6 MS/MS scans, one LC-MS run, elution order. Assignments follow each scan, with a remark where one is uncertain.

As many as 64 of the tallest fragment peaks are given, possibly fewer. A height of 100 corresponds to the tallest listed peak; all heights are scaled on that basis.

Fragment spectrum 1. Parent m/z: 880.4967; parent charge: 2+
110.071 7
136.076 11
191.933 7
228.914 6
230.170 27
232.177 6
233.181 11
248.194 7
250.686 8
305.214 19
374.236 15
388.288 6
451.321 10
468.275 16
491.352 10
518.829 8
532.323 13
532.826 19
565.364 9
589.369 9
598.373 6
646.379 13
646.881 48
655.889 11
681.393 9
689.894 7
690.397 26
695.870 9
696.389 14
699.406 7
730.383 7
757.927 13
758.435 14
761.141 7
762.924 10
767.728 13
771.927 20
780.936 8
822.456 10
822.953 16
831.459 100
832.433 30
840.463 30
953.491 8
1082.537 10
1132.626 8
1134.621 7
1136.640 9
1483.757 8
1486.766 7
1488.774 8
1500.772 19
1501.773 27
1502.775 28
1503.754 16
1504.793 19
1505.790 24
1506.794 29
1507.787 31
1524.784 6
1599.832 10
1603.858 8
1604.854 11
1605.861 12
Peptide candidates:
  [TMTpro]-YIDQEELNK[TMTpro], probability 90%
Explained peaks:
110.071 7 ?
136.076 11 imm Y
191.933 7 ?
228.914 6 ?
230.170 27 ?
232.177 6 ?
233.181 11 ?
248.194 7 ?
250.686 8 ?
305.214 19 tag ion
374.236 15 ?
388.288 6 ?
451.321 10 y1
468.275 16 b1
491.352 10 ?
518.829 8 ?
532.323 13 ?
532.826 19 ?
565.364 9 y2
589.369 9 ?
598.373 6 ?
646.379 13 ?
646.881 48 ?
655.889 11 ?
681.393 9 ?
689.894 7 ?
690.397 26 ?
695.870 9 ?
696.389 14 b3
699.406 7 ?
730.383 7 ?
757.927 13 ?
758.435 14 ?
761.141 7 ?
762.924 10 ?
767.728 13 ?
771.927 20 ?
780.936 8 ?
822.456 10 ?
822.953 16 ?
831.459 100 ?
832.433 30 ?
840.463 30 ?
953.491 8 b5
1082.537 10 b6
1132.626 8 ?
1134.621 7 ?
1136.640 9 ?
1483.757 8 ?
1486.766 7 ?
1488.774 8 ?
1500.772 19 ?
1501.773 27 ?
1502.775 28 ?
1503.754 16 ?
1504.793 19 ?
1505.790 24 ?
1506.794 29 ?
1507.787 31 ?
1524.784 6 ?
1599.832 10 ?
1603.858 8 ?
1604.854 11 ?
1605.861 12 ?

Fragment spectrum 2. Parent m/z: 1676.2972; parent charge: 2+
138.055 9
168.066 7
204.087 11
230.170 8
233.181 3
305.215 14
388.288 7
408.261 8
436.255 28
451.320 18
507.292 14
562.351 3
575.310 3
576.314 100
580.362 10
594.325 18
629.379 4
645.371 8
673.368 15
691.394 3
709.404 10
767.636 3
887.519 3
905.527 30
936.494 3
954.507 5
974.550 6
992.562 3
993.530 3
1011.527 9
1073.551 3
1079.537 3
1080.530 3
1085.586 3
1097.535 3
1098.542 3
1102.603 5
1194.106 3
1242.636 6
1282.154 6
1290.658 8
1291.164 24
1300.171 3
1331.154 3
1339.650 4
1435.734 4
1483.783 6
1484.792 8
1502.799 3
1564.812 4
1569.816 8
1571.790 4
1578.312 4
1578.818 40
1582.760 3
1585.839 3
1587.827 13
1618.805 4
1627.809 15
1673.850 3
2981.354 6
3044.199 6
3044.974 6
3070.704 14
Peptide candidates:
  [TMTpro]-MAS[Phospho]PPPSGPPSAAHTPFHQS[Phospho]PVEEK[TMTpro], probability 95%
Explained peaks:
138.055 9 ?
168.066 7 ?
204.087 11 ?
230.170 8 ?
233.181 3 ?
305.215 14 tag ion
388.288 7 ?
408.261 8 a1
436.255 28 b1
451.320 18 y1
507.292 14 b2
562.351 3 y2-H2O
575.310 3 ?
576.314 100 b3-H3PO4
580.362 10 y2
594.325 18 ?
629.379 4 ?
645.371 8 ?
673.368 15 b4-H3PO4
691.394 3 y3-H2O
709.404 10 y3
767.636 3 ?
887.519 3 y5-H2O
905.527 30 y5
936.494 3 ?
954.507 5 b7-H3PO4
974.550 6 y6-H3PO4
992.562 3 ?
993.530 3 ?
1011.527 9 b8-H3PO4
1073.551 3 ?
1079.537 3 ?
1080.530 3 ?
1085.586 3 ?
1097.535 3 ?
1098.542 3 ?
1102.603 5 y7-H3PO4
1194.106 3 ?
1242.636 6 ?
1282.154 6 ?
1290.658 8 y22-H3PO4++
1291.164 24 ?
1300.171 3 ?
1331.154 3 ?
1339.650 4 y22++
1435.734 4 ?
1483.783 6 y10-H3PO4
1484.792 8 y10-H3PO4 isotope
1502.799 3 ?
1564.812 4 ?
1569.816 8 ?
1571.790 4 b14-H3PO4
1578.312 4 ?
1578.818 40 ?
1582.760 3 ?
1585.839 3 ?
1587.827 13 ?
1618.805 4 ?
1627.809 15 ?
1673.850 3 ?
2981.354 6 ?
3044.199 6 ?
3044.974 6 ?
3070.704 14 ?

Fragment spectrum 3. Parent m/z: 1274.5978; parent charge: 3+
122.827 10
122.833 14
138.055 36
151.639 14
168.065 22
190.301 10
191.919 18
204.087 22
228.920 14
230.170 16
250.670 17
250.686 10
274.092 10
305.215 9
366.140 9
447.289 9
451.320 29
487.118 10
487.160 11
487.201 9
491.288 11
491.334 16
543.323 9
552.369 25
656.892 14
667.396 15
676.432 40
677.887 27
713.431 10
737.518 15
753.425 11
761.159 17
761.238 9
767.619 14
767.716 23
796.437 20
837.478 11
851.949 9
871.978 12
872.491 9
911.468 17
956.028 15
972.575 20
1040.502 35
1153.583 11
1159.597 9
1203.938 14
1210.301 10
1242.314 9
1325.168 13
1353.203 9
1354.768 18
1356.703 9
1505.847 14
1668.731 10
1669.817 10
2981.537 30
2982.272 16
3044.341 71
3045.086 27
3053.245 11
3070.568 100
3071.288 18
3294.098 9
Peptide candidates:
  [TMTpro]-K[TMTpro]SSSSVQLM[Oxidation]ES[Phospho]S[Phospho]ESTNTTIEDEDTK[TMTpro], probability 15%
  [TMTpro]-K[TMTpro]SSSSVQLM[Oxidation]ESS[Phospho]ES[Phospho]TNTTIEDEDTK[TMTpro], probability 10%
  [TMTpro]-K[TMTpro]SSSSVQLM[Oxidation]ES[Phospho]SES[Phospho]TNTTIEDEDTK[TMTpro], probability 10%
  [TMTpro]-K[TMTpro]SSSSVQLM[Oxidation]ESSES[Phospho]T[Phospho]NTTIEDEDTK[TMTpro], probability 5%
Explained peaks, assuming the first:
122.827 10 ?
122.833 14 ?
138.055 36 ?
151.639 14 ?
168.065 22 ?
190.301 10 ?
191.919 18 ?
204.087 22 ?
228.920 14 ?
230.170 16 ?
250.670 17 ?
250.686 10 ?
274.092 10 ?
305.215 9 tag ion
366.140 9 ?
447.289 9 b3-H2O++
451.320 29 y1
487.118 10 ?
487.160 11 ?
487.201 9 ?
491.288 11 ?
491.334 16 ?
543.323 9 b5++
552.369 25 y2
656.892 14 b7++
667.396 15 y3
676.432 40 ?
677.887 27 ?
713.431 10 b8++
737.518 15 b1
753.425 11 ?
761.159 17 ?
761.238 9 ?
767.619 14 ?
767.716 23 ?
796.437 20 y4
837.478 11 ?
851.949 9 ?
871.978 12 ?
872.491 9 ?
911.468 17 y5
956.028 15 ?
972.575 20 ?
1040.502 35 y6
1153.583 11 y7
1159.597 9 ?
1203.938 14 ?
1210.301 10 ?
1242.314 9 ?
1325.168 13 ?
1353.203 9 ?
1354.768 18 ?
1356.703 9 ?
1505.847 14 ?
1668.731 10 ?
1669.817 10 ?
2981.537 30 ?
2982.272 16 ?
3044.341 71 ?
3045.086 27 ?
3053.245 11 ?
3070.568 100 ?
3071.288 18 ?
3294.098 9 ?

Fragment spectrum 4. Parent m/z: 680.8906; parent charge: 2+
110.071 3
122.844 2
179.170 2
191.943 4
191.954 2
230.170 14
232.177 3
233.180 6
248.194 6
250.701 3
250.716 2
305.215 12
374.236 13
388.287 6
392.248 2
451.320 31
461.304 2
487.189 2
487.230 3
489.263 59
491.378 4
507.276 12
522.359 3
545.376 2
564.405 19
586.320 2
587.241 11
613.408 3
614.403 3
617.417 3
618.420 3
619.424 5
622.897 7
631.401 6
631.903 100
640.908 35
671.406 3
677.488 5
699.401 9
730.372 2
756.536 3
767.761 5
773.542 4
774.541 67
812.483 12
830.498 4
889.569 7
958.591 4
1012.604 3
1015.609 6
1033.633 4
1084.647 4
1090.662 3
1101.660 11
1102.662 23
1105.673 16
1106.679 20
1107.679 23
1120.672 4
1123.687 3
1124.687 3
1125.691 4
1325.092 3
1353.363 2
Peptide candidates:
  [Acetyl]-DLGNGANLIK[TMTpro], probability 70%
Explained peaks:
110.071 3 ?
122.844 2 ?
179.170 2 ?
191.943 4 ?
191.954 2 ?
230.170 14 ?
232.177 3 ?
233.180 6 ?
248.194 6 ?
250.701 3 ?
250.716 2 ?
305.215 12 tag ion
374.236 13 ?
388.287 6 ?
392.248 2 ?
451.320 31 y1
461.304 2 ?
487.189 2 ?
487.230 3 ?
489.263 59 ?
491.378 4 ?
507.276 12 ?
522.359 3 ?
545.376 2 ?
564.405 19 y2
586.320 2 ?
587.241 11 ?
613.408 3 ?
614.403 3 ?
617.417 3 ?
618.420 3 ?
619.424 5 ?
622.897 7 ?
631.401 6 ?
631.903 100 ?
640.908 35 ?
671.406 3 ?
677.488 5 y3
699.401 9 ?
730.372 2 ?
756.536 3 ?
767.761 5 ?
773.542 4 ?
774.541 67 ?
812.483 12 ?
830.498 4 ?
889.569 7 ?
958.591 4 ?
1012.604 3 ?
1015.609 6 ?
1033.633 4 y7
1084.647 4 ?
1090.662 3 y8
1101.660 11 ?
1102.662 23 ?
1105.673 16 ?
1106.679 20 ?
1107.679 23 ?
1120.672 4 ?
1123.687 3 ?
1124.687 3 ?
1125.691 4 ?
1325.092 3 ?
1353.363 2 ?

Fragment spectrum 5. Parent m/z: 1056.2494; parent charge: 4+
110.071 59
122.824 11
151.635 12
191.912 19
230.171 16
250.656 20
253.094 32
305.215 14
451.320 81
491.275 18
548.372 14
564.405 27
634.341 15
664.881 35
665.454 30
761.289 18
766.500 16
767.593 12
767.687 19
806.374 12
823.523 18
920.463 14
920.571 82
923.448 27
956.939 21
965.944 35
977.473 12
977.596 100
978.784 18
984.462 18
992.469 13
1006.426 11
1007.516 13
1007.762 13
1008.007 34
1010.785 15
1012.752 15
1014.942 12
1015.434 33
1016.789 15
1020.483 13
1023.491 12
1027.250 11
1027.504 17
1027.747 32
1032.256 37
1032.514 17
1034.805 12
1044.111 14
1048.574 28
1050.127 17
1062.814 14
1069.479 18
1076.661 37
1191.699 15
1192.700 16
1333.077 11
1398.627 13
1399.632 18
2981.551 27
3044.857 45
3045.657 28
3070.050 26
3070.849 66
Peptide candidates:
  [TMTpro]-AEETGMS[Phospho]SEDDGLPRS[Phospho]PPEMSLLHDVGPGTTIK[TMTpro], probability 45%
  [TMTpro]-AEETGMSS[Phospho]EDDGLPRS[Phospho]PPEMSLLHDVGPGTTIK[TMTpro], probability 30%
Explained peaks, assuming the first:
110.071 59 imm H
122.824 11 ?
151.635 12 ?
191.912 19 ?
230.171 16 ?
250.656 20 ?
253.094 32 ?
305.215 14 tag ion
451.320 81 y1
491.275 18 ?
548.372 14 ?
564.405 27 y2
634.341 15 b3
664.881 35 y10++
665.454 30 y3
761.289 18 ?
766.500 16 y4
767.593 12 ?
767.687 19 ?
806.374 12 ?
823.523 18 y5
920.463 14 ?
920.571 82 y6
923.448 27 b6
956.939 21 ?
965.944 35 ?
977.473 12 ?
977.596 100 y7
978.784 18 ?
984.462 18 ?
992.469 13 b7-H3PO4
1006.426 11 ?
1007.516 13 ?
1007.762 13 ?
1008.007 34 ?
1010.785 15 ?
1012.752 15 ?
1014.942 12 b16-H3PO4++
1015.434 33 ?
1016.789 15 ?
1020.483 13 ?
1023.491 12 ?
1027.250 11 ?
1027.504 17 ?
1027.747 32 ?
1032.256 37 ?
1032.514 17 ?
1034.805 12 ?
1044.111 14 ?
1048.574 28 y17++
1050.127 17 ?
1062.814 14 ?
1069.479 18 ?
1076.661 37 y8
1191.699 15 y9
1192.700 16 y9 isotope
1333.077 11 ?
1398.627 13 b23-H3PO4++
1399.632 18 ?
2981.551 27 ?
3044.857 45 ?
3045.657 28 ?
3070.050 26 ?
3070.849 66 ?

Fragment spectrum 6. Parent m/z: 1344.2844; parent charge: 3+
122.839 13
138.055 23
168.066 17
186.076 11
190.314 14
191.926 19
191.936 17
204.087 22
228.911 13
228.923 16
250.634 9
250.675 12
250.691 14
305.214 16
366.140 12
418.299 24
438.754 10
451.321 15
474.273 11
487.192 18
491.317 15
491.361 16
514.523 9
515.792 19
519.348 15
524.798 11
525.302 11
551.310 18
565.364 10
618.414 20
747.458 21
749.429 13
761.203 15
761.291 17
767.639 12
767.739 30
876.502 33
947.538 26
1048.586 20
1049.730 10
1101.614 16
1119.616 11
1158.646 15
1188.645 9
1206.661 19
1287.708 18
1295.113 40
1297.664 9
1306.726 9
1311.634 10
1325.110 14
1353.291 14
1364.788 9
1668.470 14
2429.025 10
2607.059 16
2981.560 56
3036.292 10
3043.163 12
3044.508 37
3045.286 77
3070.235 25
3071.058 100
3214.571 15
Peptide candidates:
  [TMTpro]-LTVEEATASVSEGGGLQGISMK[TMTpro]DS[Phospho]DEEDEEDD, probability 35%
  [TMTpro]-LTVEEATASVSEGGGLQGIS[Phospho]MK[TMTpro]DSDEEDEEDD, probability 30%
  [TMTpro]-LTVEEATASVS[Phospho]EGGGLQGISMK[TMTpro]DSDEEDEEDD, probability 15%
Explained peaks, assuming the first:
122.839 13 ?
138.055 23 ?
168.066 17 ?
186.076 11 ?
190.314 14 ?
191.926 19 ?
191.936 17 ?
204.087 22 ?
228.911 13 ?
228.923 16 ?
250.634 9 ?
250.675 12 ?
250.691 14 ?
305.214 16 tag ion
366.140 12 ?
418.299 24 b1
438.754 10 ?
451.321 15 ?
474.273 11 ?
487.192 18 ?
491.317 15 ?
491.361 16 ?
514.523 9 ?
515.792 19 ?
519.348 15 b2
524.798 11 ?
525.302 11 ?
551.310 18 ?
565.364 10 ?
618.414 20 b3
747.458 21 b4
749.429 13 ?
761.203 15 ?
761.291 17 ?
767.639 12 ?
767.739 30 ?
876.502 33 b5
947.538 26 b6
1048.586 20 b7
1049.730 10 ?
1101.614 16 b8-H2O
1119.616 11 b8
1158.646 15 ?
1188.645 9 b9-H2O
1206.661 19 b9
1287.708 18 b10-H2O
1295.113 40 ?
1297.664 9 ?
1306.726 9 ?
1311.634 10 ?
1325.110 14 ?
1353.291 14 ?
1364.788 9 ?
1668.470 14 ?
2429.025 10 ?
2607.059 16 ?
2981.560 56 ?
3036.292 10 ?
3043.163 12 ?
3044.508 37 ?
3045.286 77 ?
3070.235 25 ?
3071.058 100 ?
3214.571 15 ?

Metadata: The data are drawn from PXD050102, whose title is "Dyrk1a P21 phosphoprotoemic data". The specimen is from Mus musculus. Sample details: material: whole brain; time: postnatal day 21; extract: phosphopeptide immunoaffinity enrichment. The peptides result from digestion with trypsin. MS/MS on Orbitrap Fusion, fragmentation by HCD.